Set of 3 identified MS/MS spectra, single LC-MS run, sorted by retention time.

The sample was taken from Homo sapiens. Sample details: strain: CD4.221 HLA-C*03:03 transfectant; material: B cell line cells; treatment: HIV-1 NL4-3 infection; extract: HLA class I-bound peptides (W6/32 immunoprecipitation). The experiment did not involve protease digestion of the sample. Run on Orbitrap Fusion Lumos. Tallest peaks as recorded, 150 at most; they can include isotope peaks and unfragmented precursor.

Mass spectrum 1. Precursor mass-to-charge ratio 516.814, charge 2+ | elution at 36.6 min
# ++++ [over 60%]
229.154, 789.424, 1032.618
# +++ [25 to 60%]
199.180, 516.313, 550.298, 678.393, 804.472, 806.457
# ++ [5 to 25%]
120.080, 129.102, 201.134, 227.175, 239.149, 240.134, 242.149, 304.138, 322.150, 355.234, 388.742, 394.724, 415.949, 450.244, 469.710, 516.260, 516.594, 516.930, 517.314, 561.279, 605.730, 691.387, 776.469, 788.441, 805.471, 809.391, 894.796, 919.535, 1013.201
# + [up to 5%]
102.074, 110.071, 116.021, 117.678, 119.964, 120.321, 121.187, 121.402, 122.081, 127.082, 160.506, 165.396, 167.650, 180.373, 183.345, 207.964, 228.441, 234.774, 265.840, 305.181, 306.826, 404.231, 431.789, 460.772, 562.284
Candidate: LIQKPSHPL
Probability correct: 99%
Matched intensity: 66%
Backbone bonds with an ion: 5 of 8
From protein: Probable E3 ubiquitin-protein ligase HECTD4 (HECTD4, Q9Y4D8)
Marked peaks:
* 110.071 = imm. H
* 199.180 = a2
* 227.175 = b2
* 229.154 = y2
* 242.149 = internal IQ
* 304.138 = internal PSH-H2O
* 322.150 = internal PSH
* 355.234 = b3
* 394.724 = y7-H2O²⁺
* 450.244 = internal KPSH
* 550.298 = y5
* 678.393 = y6
* 788.441 = y7-H2O
* 789.424 = y7-NH3
* 804.472 = b7
* 805.471 = b7 isotope
* 806.457 = y7
* 919.535 = y8
* 1032.618 = parent

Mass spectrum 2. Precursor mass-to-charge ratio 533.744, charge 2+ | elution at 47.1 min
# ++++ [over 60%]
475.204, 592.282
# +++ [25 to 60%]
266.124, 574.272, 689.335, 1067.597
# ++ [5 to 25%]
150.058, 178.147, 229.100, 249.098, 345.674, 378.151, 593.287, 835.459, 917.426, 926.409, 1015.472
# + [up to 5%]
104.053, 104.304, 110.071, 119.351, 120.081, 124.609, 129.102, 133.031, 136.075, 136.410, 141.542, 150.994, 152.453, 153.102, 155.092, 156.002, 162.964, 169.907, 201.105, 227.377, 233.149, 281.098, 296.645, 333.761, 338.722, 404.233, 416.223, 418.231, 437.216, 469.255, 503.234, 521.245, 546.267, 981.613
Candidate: HQPASAPPMM
Probability correct: 99%
Matched intensity: 73%
Backbone bonds with an ion: 6 of 9
From protein: Ataxin-2-like protein (ATXN2L, Q8WWM7)
Marked peaks:
* 104.053 = imm. M
* 110.071 = imm. H
* 150.058 = y1
* 201.105 = internal PM-CO
* 229.100 = internal PM
* 249.098 = b2-NH3
* 266.124 = b2
* 281.098 = y2
* 296.645 = b6²⁺
* 378.151 = y3
* 475.204 = y4
* 503.234 = b5-H2O
* 521.245 = b5
* 574.272 = b6-H2O
* 592.282 = b6
* 593.287 = b6 isotope
* 689.335 = b7
* 917.426 = b9

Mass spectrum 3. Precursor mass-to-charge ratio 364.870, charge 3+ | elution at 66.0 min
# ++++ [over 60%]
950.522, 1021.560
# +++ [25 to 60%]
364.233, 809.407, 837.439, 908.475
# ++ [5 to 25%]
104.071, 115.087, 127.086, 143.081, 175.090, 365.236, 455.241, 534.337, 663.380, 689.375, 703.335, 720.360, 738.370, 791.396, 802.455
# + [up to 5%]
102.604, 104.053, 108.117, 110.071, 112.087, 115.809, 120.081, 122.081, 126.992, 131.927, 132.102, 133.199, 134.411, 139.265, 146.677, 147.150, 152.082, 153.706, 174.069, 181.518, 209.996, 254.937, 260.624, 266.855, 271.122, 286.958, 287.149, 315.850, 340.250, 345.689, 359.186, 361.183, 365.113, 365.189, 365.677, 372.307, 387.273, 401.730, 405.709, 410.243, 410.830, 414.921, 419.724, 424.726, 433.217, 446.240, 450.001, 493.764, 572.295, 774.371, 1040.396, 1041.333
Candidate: AAMREFRVL
Probability correct: 99%
Matched intensity: 46%
Backbone bonds with an ion: 7 of 8
From protein: Ubiquitin-like protein 7 (UBL7, Q96S82)
Marked peaks:
* 104.053 = imm. M
* 112.087 = imm. R-NH3
* 115.087 = a2
* 120.081 = imm. F
* 132.102 = y1
* 143.081 = b2
* 359.186 = internal AMR
* 387.273 = y3
* 401.730 = y6-NH3²⁺
* 410.243 = y6²⁺
* 433.217 = internal REF
* 534.337 = y4
* 663.380 = y5
* 802.455 = y6-NH3
* 950.522 = y7
* 1021.560 = y8